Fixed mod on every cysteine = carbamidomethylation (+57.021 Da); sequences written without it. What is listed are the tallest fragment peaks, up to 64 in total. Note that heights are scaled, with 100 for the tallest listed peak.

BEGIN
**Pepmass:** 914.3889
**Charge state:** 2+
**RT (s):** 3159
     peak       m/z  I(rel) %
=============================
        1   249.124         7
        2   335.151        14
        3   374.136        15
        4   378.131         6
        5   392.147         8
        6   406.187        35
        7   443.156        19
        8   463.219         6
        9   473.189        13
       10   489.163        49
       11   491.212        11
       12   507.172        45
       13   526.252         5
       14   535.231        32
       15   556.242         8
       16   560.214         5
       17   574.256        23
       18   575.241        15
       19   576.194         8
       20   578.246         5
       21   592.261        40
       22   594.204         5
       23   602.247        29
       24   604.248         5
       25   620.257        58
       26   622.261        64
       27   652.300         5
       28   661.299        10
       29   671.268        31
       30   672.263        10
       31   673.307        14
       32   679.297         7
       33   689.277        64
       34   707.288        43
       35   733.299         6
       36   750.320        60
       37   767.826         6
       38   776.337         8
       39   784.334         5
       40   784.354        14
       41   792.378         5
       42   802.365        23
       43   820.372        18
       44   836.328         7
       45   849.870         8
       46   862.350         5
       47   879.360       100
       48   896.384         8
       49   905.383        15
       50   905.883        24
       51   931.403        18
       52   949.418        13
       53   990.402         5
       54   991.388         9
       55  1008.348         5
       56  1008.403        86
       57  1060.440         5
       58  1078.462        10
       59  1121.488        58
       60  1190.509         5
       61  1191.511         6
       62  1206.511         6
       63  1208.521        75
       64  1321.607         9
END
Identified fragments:
y2 335.151
y3 406.187
y4 535.231
y5 622.261
y6 750.320
y7 879.360
y8 1008.403
y9 1121.488
y10 1208.521
y11 1321.607
y11 2+ 661.299
y13 2+ 776.337
y14 2+ 849.870
b3 392.147
b4 507.172
b5 620.257
b6 707.288
b7 820.372
b8 949.418
b9 1078.462
b10 1206.511
y5-H2O 604.248
y6-NH3 733.299
y7-NH3 862.350
y8-H2O 990.402
y8-NH3 991.388
y10-H2O 1190.509
y10-NH3 1191.511
y11-H2O 2+ 652.300
y13-NH3 2+ 767.826
b3-H2O 374.136
b4-H2O 489.163
b5-H2O 602.247
b6-H2O 689.277
b7-H2O 802.365
b8-H2O 931.403
b9-H2O 1060.440
a2 249.124
a5 592.261
a6 679.297
a7 792.378
prec-H2O 2+ 905.383
prec-NH3 2+ 905.883
int FDD 378.131
int FDDL 491.212
Best hit: EFDDLSLEEQSEACR
Posterior probability: 0.50
Not ruled out: EFDDLSIEEQSEACR (0.50)
These differ only by I and L, which have the same mass.
Observed mass: 1826.763 Da

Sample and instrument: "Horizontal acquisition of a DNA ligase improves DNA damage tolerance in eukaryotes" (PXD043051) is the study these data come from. The sample derives from Adineta vaga. Recorded for this sample: material: whole animal soluble protein extract. Digestion: trypsin. The mass spectrometer was timsTOF Pro.